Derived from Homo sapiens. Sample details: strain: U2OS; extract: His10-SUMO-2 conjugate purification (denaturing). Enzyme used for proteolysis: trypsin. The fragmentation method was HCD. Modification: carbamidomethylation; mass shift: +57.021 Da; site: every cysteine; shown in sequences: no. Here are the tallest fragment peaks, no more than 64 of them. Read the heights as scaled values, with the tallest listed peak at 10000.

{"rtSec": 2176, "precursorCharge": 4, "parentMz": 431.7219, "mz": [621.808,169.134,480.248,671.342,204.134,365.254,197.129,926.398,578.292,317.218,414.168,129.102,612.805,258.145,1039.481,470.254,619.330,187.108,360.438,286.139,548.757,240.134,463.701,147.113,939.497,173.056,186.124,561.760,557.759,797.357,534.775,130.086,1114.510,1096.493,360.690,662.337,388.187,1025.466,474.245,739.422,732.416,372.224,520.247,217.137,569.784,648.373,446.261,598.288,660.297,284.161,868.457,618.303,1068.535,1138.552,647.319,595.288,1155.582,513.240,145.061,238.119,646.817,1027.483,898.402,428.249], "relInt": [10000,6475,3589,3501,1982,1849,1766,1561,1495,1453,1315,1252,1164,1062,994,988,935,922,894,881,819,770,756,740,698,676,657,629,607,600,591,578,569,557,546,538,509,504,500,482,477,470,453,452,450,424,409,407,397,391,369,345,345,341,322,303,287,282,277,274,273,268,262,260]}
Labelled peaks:
147.113: y(1)
204.134: y(2)
317.218: y(3)
446.261: y(4)
739.422: y(6)
868.457: y(7)
939.497: y(8)
470.254: y(8)^2
1068.535: y(9)
534.775: y(9)^2
1155.582: y(10)
578.292: y(10)^2
621.808: y(11)^2
671.342: y(12)^2
480.248: y(13)^3
360.438: y(13)^4
173.056: b(2)
286.139: b(3)
129.102: y(1)-18
130.086: y(1)-17
186.124: y(2)-18
187.108: y(2)-17
428.249: y(4)-18
1138.552: y(10)-17
569.784: y(10)-17^2
612.805: y(11)-18^2
662.337: y(12)-18^2
145.061: a(2)
258.145: a(3)
169.134: int. PV-28
197.129: int. PV
284.161: int. PVS
360.690: y(13)^4 isotope
Possible sequences:
1) DGIPVSSEAERHELGK, firm, 99%
Mods: none
Chemical formula: C72H118N22O27
Precursor mass error: +2.8 ppm
Explained intensity: 71%
Bonds covered: 13 of 15